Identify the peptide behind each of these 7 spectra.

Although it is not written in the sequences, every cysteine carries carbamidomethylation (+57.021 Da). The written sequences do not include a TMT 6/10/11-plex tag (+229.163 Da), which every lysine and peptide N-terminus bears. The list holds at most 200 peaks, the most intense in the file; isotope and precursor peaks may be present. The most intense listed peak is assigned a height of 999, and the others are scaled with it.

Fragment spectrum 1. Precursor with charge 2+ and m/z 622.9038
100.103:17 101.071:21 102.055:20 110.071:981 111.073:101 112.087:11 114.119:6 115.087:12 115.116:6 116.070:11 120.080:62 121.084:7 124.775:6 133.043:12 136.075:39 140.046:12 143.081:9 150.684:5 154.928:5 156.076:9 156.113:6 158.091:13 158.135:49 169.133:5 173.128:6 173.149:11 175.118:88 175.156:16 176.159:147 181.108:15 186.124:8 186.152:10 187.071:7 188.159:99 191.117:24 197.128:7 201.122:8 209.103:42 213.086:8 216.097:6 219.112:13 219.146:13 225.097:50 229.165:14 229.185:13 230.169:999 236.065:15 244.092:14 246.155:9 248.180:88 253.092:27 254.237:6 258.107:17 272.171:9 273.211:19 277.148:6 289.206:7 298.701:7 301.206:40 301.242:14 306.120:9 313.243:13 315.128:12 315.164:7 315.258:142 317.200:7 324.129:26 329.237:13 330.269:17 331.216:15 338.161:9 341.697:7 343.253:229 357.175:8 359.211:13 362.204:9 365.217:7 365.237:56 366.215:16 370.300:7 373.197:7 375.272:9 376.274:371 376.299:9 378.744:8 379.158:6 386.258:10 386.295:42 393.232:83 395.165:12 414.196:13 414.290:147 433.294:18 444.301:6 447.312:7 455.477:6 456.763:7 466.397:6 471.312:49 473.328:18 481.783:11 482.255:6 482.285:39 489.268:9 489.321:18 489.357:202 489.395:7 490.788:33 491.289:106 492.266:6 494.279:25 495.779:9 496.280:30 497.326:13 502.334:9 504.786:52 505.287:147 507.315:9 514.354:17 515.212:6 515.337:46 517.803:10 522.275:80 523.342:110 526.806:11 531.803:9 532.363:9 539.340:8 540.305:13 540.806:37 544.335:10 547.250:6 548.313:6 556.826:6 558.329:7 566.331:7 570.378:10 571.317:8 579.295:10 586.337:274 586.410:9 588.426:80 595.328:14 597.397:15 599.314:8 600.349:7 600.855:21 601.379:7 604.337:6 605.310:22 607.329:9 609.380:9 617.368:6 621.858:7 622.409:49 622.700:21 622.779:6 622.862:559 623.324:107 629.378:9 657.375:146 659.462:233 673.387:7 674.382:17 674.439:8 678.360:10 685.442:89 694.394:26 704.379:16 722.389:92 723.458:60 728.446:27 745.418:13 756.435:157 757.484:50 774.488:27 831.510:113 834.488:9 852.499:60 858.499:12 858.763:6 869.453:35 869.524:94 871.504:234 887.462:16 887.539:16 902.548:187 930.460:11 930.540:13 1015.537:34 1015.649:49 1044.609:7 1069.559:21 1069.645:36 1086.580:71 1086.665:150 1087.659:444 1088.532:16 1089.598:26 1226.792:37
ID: LAGDAVLK 99%
Explained peaks:
230.17  cleaved tag
244.09  internal AGD
315.13  internal AGDA
315.26  a1
343.25  b1
376.27  y1
378.74  y5-H2O++
386.30  a2
414.29  b2
471.31  b3
489.36  y2
586.34  b4
588.43  y3
629.38  a5
657.38  b5
659.46  y4
728.45  a6
756.44  b6
774.49  y5
831.51  y6
869.52  b7
902.55  y7

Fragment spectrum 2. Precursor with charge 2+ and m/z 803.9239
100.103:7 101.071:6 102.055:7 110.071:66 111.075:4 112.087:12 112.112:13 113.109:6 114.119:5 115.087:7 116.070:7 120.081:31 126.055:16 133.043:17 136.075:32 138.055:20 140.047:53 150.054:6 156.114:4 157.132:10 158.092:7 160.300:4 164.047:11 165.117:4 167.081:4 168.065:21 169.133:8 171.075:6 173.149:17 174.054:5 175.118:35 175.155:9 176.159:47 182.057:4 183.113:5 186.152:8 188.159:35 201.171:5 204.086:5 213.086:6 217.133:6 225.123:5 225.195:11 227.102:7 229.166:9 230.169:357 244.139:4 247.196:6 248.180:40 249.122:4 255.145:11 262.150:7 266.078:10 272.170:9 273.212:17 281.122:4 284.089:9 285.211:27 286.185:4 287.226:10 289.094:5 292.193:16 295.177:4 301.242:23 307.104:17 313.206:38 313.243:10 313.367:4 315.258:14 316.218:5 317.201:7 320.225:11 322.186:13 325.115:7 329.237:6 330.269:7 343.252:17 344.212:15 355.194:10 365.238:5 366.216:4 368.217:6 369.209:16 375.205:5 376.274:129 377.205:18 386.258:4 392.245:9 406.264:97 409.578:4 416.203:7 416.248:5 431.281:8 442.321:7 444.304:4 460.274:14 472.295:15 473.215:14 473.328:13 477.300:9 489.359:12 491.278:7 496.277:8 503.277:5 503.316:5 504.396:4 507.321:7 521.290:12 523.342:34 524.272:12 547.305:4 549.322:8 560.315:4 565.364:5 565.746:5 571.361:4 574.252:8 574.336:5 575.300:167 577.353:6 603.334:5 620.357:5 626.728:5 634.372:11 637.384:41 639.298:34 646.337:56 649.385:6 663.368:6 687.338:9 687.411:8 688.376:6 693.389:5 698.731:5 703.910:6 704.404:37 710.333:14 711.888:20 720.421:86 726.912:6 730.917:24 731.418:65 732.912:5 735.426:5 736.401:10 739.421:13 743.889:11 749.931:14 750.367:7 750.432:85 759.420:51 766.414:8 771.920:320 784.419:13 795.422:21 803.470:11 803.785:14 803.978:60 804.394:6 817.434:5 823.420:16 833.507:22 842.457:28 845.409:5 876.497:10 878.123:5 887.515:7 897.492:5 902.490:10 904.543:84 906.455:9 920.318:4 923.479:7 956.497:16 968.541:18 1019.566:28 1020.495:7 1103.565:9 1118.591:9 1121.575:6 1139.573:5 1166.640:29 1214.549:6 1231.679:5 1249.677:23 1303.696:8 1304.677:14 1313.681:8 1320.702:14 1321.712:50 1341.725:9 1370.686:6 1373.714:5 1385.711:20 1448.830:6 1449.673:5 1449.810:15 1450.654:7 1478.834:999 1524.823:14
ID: M(ox)FDAIM(ox)NFK 90%
Explained peaks:
120.08  imm F
230.17  cleaved tag
376.27  y1
377.21  b1
460.27  b2-CH4SO
496.28  a2
523.34  y2
524.27  b2
575.30  b3-CH4SO
620.36  y3-NH3
637.38  y3
639.30  b3
646.34  b4-CH4SO
710.33  b4
720.42  y4-CH4SO
759.42  b5-CH4SO
766.41  y4-H2O
771.92  precursor-CH4SO++
784.42  y4
795.42  a5
823.42  b5
833.51  y5-CH4SO
904.54  y6-CH4SO
906.46  b6-CH4SO
968.54  y6
1019.57  y7-CH4SO
1020.50  b7-CH4SO
1166.64  y8-CH4SO

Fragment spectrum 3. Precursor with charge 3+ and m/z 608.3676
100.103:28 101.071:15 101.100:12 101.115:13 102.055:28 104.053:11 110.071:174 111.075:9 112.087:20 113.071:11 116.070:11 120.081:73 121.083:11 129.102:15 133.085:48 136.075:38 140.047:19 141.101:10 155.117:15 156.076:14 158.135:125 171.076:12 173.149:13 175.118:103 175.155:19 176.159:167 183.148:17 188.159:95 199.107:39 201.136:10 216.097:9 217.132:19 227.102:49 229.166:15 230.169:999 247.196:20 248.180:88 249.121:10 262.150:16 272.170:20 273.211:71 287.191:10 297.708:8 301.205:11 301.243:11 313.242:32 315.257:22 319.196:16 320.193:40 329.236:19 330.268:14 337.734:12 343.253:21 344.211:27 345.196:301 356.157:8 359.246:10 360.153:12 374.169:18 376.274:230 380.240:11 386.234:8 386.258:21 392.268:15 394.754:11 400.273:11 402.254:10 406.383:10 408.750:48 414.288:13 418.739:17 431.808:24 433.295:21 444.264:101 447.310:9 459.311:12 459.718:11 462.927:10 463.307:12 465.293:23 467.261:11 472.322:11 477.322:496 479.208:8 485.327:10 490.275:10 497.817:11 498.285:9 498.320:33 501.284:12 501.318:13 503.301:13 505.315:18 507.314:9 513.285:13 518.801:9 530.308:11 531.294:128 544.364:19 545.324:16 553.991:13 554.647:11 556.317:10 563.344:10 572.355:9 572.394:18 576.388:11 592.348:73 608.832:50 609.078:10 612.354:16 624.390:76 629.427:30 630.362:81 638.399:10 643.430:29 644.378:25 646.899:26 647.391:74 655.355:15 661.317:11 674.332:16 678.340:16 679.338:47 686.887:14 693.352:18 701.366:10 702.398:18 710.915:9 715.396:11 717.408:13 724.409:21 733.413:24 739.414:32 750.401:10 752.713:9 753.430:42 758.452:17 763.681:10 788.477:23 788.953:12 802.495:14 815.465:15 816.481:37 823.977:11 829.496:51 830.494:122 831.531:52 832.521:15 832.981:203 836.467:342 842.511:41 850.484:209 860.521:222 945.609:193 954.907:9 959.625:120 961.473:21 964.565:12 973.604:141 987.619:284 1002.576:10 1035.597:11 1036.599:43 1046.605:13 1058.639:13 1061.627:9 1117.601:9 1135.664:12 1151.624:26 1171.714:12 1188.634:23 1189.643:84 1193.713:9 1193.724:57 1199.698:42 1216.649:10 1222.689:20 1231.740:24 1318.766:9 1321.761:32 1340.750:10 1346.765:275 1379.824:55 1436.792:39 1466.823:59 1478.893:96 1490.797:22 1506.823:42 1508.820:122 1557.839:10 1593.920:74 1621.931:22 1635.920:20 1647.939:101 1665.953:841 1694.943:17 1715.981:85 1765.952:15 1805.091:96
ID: DVSVKPFDTK 99%
Explained peaks:
120.08  imm F
121.08  imm F isotope
230.17  cleaved tag
345.20  b1
359.25  y1-NH3
360.15  internal PFD
376.27  y1
418.74  y5++
444.26  b2
459.31  y2-H2O
477.32  y2
503.30  a3
513.29  b3-H2O
531.29  b3
544.36  internal SVK
592.35  y3
612.35  b4-H2O
630.36  b4
643.43  internal VSVK
646.90  y7++
717.41  internal KPFD
724.41  b9++
739.41  y4
836.47  y5
959.63  a5
987.62  b5
1193.72  y6
1231.74  b7
1318.77  a8
1346.77  b8
1379.82  y8
1478.89  y9

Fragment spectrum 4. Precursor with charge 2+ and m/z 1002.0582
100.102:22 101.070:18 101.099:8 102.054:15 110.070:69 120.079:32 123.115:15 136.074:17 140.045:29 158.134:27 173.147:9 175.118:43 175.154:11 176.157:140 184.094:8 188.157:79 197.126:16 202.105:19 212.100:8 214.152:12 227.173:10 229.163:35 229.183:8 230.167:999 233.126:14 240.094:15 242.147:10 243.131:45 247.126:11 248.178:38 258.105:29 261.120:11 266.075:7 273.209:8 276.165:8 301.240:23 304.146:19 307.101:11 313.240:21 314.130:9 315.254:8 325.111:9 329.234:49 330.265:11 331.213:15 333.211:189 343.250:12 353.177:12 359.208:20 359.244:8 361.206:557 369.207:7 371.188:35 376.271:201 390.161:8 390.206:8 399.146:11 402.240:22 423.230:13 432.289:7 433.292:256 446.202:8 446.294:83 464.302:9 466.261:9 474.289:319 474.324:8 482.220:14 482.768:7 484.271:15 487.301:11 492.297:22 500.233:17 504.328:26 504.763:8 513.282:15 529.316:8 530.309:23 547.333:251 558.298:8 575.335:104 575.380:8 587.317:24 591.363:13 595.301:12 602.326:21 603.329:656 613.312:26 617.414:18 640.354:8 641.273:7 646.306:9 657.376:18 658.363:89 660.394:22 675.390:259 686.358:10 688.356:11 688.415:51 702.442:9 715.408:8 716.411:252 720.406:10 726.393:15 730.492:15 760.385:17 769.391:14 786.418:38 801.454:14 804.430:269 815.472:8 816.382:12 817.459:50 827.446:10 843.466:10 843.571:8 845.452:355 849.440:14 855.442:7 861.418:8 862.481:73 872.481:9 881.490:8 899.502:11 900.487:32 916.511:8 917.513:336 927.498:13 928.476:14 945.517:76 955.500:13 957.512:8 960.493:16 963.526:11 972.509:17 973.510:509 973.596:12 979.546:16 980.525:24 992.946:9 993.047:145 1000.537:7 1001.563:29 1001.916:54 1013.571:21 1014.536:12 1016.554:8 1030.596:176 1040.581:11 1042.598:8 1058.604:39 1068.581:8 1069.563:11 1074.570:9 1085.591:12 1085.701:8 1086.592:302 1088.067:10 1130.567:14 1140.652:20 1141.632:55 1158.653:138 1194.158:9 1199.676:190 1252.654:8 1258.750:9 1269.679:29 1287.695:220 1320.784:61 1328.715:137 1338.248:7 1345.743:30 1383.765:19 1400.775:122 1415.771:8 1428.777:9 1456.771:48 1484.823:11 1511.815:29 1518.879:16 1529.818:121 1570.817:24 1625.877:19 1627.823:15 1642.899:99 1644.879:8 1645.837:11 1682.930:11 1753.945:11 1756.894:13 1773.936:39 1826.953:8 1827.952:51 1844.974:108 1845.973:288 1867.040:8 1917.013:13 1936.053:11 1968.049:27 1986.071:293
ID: MIEIEQILEQNGK 99%
Explained peaks:
101.07  imm Q
102.05  imm E
214.15  internal QI-CO
227.17  internal IL
230.17  cleaved tag
240.09  internal EQ-H2O
242.15  internal QI
243.13  internal IE
258.11  internal EQ
333.21  a1
353.18  internal IEQ-H2O
359.24  y1-NH3
361.21  b1
371.19  internal IEQ
376.27  y1
433.29  y2
446.29  a2
474.29  b2
484.27  internal IEQI
530.31  y3-NH3
547.33  y3
575.34  a3
603.33  b3
657.38  y4-H2O
658.36  y4-NH3
675.39  y4
688.42  a4
716.41  b4
786.42  y5-H2O
804.43  y5
817.46  a5
827.45  b5-H2O
845.45  b5
899.50  y6-H2O
900.49  y6-NH3
917.51  y6
945.52  a6
955.50  b6-H2O
973.51  b6
993.05  precursor-H2O++
1013.57  y7-NH3
1030.60  y7
1058.60  a7
1068.58  b7-H2O
1069.56  b7-NH3
1086.59  b7
1140.65  y8-H2O
1141.63  y8-NH3
1158.65  y8
1199.68  b8
1269.68  y9-H2O
1287.70  y9
1328.72  b9
1400.78  y10
1428.78  a10
1456.77  b10
1511.82  y11-H2O
1529.82  y11
1570.82  b11
1625.88  y12-NH3
1627.82  b12
1642.90  y12

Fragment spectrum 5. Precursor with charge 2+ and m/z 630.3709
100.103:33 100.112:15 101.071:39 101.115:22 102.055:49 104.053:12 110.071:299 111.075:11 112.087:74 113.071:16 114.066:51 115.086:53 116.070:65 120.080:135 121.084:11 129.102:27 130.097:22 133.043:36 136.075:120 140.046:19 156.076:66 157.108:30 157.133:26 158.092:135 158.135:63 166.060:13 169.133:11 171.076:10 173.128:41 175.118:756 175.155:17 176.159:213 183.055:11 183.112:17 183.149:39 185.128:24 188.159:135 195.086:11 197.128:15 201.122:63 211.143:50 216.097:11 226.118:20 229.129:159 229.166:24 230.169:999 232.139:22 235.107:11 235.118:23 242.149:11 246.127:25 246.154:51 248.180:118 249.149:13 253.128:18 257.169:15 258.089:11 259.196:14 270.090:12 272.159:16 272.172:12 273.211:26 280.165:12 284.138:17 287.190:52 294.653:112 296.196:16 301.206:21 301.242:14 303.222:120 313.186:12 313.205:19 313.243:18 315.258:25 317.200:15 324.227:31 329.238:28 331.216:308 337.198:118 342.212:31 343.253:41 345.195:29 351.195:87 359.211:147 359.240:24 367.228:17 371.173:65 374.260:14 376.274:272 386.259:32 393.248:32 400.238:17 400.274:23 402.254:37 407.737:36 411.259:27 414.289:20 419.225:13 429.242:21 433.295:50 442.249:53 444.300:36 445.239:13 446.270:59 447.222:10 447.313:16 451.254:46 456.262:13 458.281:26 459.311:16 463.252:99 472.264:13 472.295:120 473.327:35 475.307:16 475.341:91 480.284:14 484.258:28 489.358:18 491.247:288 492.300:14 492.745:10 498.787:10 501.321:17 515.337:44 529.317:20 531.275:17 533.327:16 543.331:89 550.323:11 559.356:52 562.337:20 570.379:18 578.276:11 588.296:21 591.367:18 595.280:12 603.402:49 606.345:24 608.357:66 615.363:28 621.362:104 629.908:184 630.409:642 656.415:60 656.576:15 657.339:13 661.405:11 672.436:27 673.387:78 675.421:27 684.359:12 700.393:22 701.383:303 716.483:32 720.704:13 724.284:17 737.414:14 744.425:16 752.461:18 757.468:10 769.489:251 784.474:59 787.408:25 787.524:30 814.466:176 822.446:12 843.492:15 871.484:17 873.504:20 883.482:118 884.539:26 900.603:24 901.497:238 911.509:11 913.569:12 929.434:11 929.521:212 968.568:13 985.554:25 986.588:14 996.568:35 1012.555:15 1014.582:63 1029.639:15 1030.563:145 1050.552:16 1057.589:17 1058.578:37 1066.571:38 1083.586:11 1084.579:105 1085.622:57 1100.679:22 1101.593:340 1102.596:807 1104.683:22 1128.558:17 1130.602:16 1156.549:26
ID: TCPLISIAR 99%
Explained peaks:
112.09  imm R-NH3
133.04  imm C(cam)
157.11  y1-H2O
158.09  y1-NH3
175.12  y1
229.13  y2-NH3
230.17  cleaved tag
246.15  y2
272.16  internal SIA
303.22  a1
324.23  internal PLI
331.22  b1
342.21  y3-NH3
359.24  y3
371.17  internal CPL
411.26  internal PLIS
429.24  y4-NH3
446.27  y4
456.26  y8-H2O++
463.25  a2
484.26  internal CPLI
491.25  b2
559.36  y5
588.30  b3
621.36  precursor-H2O++
672.44  y6
673.39  a4
701.38  b4
752.46  y7-NH3
769.49  y7
814.47  b5
873.50  a6
883.48  b6-H2O
901.50  b6
911.51  y8-H2O
929.52  y8
986.59  a7
996.57  b7-H2O
1014.58  b7
1085.62  b8

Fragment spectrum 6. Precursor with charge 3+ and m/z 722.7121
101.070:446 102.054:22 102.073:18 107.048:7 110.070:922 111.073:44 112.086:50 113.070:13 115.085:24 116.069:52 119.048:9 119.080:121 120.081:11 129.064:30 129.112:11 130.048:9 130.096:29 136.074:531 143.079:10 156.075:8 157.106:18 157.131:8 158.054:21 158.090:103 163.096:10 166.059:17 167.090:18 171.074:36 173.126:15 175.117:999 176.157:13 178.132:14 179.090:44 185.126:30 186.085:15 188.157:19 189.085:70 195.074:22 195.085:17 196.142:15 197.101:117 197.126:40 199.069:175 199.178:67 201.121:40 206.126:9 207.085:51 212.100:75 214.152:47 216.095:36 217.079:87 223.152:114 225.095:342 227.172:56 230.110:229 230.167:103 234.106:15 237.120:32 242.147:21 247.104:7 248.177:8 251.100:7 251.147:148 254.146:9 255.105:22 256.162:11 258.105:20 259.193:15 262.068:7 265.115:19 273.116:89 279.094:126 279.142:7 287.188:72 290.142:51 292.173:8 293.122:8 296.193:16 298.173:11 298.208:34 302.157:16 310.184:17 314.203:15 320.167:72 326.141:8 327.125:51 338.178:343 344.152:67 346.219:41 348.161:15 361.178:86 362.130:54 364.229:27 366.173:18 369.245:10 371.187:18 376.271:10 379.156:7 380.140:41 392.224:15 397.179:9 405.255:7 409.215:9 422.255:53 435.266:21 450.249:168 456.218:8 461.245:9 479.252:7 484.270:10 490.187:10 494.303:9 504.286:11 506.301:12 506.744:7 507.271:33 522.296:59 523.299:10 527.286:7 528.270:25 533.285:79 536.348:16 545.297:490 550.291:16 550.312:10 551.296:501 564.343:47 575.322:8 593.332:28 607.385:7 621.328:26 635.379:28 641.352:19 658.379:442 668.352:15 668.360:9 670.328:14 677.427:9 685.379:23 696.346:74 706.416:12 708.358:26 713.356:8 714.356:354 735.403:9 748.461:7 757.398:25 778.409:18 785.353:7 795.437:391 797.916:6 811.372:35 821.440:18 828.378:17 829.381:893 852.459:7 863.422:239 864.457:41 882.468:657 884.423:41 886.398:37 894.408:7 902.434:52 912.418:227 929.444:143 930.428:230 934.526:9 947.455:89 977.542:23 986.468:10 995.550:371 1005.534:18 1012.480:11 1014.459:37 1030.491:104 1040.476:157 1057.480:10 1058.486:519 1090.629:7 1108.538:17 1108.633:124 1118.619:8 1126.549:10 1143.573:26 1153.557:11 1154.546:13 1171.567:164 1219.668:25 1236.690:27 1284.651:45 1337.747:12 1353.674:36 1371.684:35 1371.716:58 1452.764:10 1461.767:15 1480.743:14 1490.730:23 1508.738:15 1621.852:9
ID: GYTYDTQIISHLLAADR 99%
Explained peaks:
101.07  imm Q
102.07  imm Q isotope
110.07  imm H
111.07  imm H isotope
112.09  imm R-NH3
115.09  internal AA-CO
129.11  imm R
136.07  imm Y
143.08  internal AA
157.11  y1-H2O
157.13  internal LA-CO
158.09  y1-NH3
173.13  internal IS-CO
175.12  y1
185.13  internal LA
189.09  internal DT-CO
197.10  internal SH-CO
199.07  internal DT-H2O
199.18  internal II-CO
201.12  internal IS
207.09  internal SH-H2O
212.10  internal TQ-H2O
214.15  internal QI-CO
217.08  internal DT
223.15  internal HL-CO
225.10  internal SH
227.17  internal II
230.11  internal TQ
230.17  cleaved tag
237.12  internal YT-CO
242.15  internal QI
247.10  internal YT-H2O
251.10  internal YD-CO
251.15  internal HL
256.16  internal LAA
258.11  internal AAD
259.19  a1
265.12  internal YT
273.12  y2-NH3
279.09  internal YD
287.19  b1
290.14  y2
296.19  internal IIS-H2O
298.21  internal LLA
314.20  internal IIS
320.17  internal ISH-H2O
338.18  internal ISH
344.15  y3-NH3
361.18  y3
362.13  internal TYD-H2O
364.23  internal HLL
369.25  internal LLAA
371.19  internal LAAD
380.14  internal TYD
422.26  a2
435.27  internal HLLA
450.25  b2
527.29  y5-H2O
528.27  y5-NH3
533.29  b3-H2O
545.30  y5
551.30  b3
641.35  y6-NH3
658.38  y6
696.35  b4-H2O
714.36  b4
778.41  y7-NH3
795.44  y7
811.37  b5-H2O
829.38  b5
864.46  y8-H2O
882.47  y8
902.43  a6
912.42  b6-H2O
930.43  b6
977.54  y9-H2O
995.55  y9
1030.49  a7
1040.48  b7-H2O
1058.49  b7
1090.63  y10-H2O
1108.63  y10
1143.57  a8
1153.56  b8-H2O
1154.55  b8-NH3
1171.57  b8
1219.67  y11-NH3
1236.69  y11
1284.65  b9
1337.75  y12
1353.67  b10-H2O
1371.68  b10
1452.76  y13
1480.74  a11
1490.73  b11-H2O
1508.74  b11

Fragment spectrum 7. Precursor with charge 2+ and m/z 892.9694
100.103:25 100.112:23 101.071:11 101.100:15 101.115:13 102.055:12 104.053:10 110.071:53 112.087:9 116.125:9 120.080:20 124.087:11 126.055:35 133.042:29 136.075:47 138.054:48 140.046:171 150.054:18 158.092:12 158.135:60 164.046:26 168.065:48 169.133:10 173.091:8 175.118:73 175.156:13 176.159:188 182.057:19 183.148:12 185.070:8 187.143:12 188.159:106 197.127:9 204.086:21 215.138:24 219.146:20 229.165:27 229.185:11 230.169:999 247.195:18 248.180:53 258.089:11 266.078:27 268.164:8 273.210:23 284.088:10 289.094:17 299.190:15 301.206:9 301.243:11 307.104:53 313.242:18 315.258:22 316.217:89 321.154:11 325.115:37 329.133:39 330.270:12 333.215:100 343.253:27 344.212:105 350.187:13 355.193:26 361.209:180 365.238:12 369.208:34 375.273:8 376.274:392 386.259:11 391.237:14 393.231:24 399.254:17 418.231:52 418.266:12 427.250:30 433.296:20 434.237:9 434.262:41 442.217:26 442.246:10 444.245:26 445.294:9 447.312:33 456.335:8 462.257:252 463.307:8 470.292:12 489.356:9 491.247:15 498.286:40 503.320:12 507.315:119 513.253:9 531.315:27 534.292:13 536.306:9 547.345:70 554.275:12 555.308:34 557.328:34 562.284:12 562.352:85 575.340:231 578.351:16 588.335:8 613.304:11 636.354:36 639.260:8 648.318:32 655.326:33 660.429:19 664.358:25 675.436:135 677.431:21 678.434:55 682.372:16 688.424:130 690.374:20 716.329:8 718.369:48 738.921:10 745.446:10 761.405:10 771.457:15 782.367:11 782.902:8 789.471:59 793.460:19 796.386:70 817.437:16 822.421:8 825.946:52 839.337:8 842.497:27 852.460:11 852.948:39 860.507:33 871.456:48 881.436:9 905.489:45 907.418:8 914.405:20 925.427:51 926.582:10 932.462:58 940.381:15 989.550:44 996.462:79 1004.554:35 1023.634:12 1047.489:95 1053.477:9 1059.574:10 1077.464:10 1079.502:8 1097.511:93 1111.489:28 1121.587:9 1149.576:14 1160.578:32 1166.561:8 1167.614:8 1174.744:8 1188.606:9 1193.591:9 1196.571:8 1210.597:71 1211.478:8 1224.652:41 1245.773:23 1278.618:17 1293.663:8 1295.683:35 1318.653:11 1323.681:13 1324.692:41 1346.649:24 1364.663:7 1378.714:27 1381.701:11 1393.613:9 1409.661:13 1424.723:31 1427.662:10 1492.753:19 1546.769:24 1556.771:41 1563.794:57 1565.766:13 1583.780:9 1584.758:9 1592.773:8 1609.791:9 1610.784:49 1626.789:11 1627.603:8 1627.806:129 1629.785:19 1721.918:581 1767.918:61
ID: MTIITAECEMK 99%
Explained peaks:
102.06  imm E
104.05  imm M
133.04  imm C(cam)
230.17  cleaved tag
333.22  a1
361.21  b1
376.27  y1
434.26  a2
444.25  b2-H2O
462.26  b2
507.32  y2
547.35  a3
557.33  b3-H2O
575.34  b3
636.35  y3
660.43  a4
688.42  b4
771.46  b5-H2O
789.47  b5
796.39  y4
842.50  b6-H2O
860.51  b6
907.42  y5-H2O
925.43  y5
989.55  b7
996.46  y6
1079.50  y7-H2O
1097.51  y7
1121.59  a8
1149.58  b8
1210.60  y8
1278.62  b9
1323.68  y9
1409.66  b10
1424.72  y10

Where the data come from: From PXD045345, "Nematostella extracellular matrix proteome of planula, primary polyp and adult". Material from Nematostella vectensis was analysed. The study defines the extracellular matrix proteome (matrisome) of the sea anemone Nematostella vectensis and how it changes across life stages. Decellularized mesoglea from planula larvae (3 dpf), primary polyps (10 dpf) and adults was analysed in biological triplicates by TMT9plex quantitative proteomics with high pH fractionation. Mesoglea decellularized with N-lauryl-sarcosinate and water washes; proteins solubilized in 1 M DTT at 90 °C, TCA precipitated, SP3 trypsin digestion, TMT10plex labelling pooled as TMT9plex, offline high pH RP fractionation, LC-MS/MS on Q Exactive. Proteolysis: trypsin. Instrument used: Q Exactive.